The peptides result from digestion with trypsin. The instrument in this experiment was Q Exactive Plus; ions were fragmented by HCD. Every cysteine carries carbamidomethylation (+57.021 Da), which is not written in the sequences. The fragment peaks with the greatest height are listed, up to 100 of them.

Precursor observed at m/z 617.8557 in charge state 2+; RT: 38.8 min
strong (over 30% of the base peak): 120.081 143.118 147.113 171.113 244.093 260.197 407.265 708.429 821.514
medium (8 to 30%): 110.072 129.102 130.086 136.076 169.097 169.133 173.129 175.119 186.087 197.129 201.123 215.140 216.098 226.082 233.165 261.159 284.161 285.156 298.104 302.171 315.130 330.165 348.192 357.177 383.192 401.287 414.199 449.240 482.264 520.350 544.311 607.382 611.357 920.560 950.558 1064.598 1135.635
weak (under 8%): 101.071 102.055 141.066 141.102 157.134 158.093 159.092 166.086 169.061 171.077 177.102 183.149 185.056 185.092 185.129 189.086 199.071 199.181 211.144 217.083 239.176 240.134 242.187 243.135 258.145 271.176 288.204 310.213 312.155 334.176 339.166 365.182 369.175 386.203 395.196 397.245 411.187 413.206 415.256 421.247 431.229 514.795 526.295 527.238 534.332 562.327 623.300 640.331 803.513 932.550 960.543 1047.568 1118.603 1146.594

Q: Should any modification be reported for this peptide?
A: Negative.

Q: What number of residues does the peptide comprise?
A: 11 residues in total.

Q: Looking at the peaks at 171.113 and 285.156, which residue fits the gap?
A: Subtraction gives 114.043, which matches the residue mass of asparagine (N) (114.043).

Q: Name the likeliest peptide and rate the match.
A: VANELTSLFLK
Match confidence: secure, 99%

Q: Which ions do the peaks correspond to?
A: {"102.055": "Imm-E", "120.081": "Imm-F", "129.102": "y1-H2O", "130.086": "y1-NH3", "143.118": "a2", "147.113": "y1", "158.093": "internal-AN-CO", "171.077": "internal-TS-H2O", "171.113": "b2", "173.129": "internal-SL-CO", "186.087": "internal-AN", "189.086": "internal-TS", "197.129": "internal-LT-H2O", "201.123": "internal-SL", "215.140": "internal-LT", "216.098": "internal-NE-CO", "226.082": "internal-NE-H2O", "233.165": "internal-LF-CO", "242.187": "y2-H2O", "243.135": "internal-EL", "244.093": "internal-NE", "260.197": "y2", "261.159": "internal-LF", "284.161": "internal-LTS-H2O", "285.156": "b3", "302.171": "internal-LTS", "315.130": "internal-ANE", "339.166": "internal-NEL-H2O", "348.192": "internal-SLF", "357.177": "internal-NEL", "386.203": "a4", "407.265": "y3", "414.199": "b4", "415.256": "internal-LTSL", "449.240": "internal-TSLF", "520.350": "y4", "607.382": "y5", "708.429": "y6", "821.514": "y7", "932.550": "y8-H2O", "950.558": "y8", "1047.568": "y9-NH3", "1064.598": "y9", "1118.603": "y10-NH3", "1135.635": "y10"}

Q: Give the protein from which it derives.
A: Lipopolysaccharide biosynthesis protein (A1332_03505, A0A177M6W6, Methylomonas methanica), residues 156 to 166 (other genes whose proteins hold it: 4).